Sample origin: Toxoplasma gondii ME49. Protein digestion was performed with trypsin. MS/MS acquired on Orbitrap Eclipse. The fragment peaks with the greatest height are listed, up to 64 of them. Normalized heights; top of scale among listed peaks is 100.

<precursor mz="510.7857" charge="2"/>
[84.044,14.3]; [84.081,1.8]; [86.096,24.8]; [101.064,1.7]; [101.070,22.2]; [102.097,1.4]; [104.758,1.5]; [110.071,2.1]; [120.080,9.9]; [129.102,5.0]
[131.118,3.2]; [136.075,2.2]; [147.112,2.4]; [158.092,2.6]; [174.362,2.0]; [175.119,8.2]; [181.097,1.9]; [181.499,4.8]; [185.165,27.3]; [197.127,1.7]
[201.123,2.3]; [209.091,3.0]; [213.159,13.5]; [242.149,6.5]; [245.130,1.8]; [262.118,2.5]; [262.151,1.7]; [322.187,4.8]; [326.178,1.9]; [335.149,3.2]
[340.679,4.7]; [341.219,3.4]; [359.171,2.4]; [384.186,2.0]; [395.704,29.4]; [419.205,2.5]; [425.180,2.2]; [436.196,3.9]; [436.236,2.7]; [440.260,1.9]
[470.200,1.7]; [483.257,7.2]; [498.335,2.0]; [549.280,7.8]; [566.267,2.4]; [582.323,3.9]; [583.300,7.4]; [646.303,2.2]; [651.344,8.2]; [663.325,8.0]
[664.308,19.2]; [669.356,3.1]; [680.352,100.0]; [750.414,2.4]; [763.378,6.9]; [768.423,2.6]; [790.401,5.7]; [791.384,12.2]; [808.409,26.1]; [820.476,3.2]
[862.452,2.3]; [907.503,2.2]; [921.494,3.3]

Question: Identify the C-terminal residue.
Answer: R (arginine).

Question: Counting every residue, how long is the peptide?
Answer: Length: 8 residues.

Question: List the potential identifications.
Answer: VLQPFNFR - very high

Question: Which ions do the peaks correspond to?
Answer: y1 = 175.119, y2 = 322.187, y3 = 436.236, y4 = 583.300, y5 = 680.352, y5^2 = 340.679, y6 = 808.409, y7 = 921.494, b2 = 213.159, b3 = 341.219, y1-NH3 = 158.092, y3-NH3 = 419.205, y4-NH3 = 566.267, y5-NH3 = 663.325, y6-NH3 = 791.384, a2 = 185.165, internal LQ = 242.149, internal PF = 245.130, internal FN = 262.118, internal PFN = 359.171, Q-NH3 immonium = 84.044, L/I immonium = 86.096, Q immonium = 101.070, F immonium = 120.080

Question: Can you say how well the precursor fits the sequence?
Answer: Computed m/z 510.7849, giving +1.6 ppm error.

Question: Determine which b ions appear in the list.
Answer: b2 and b3.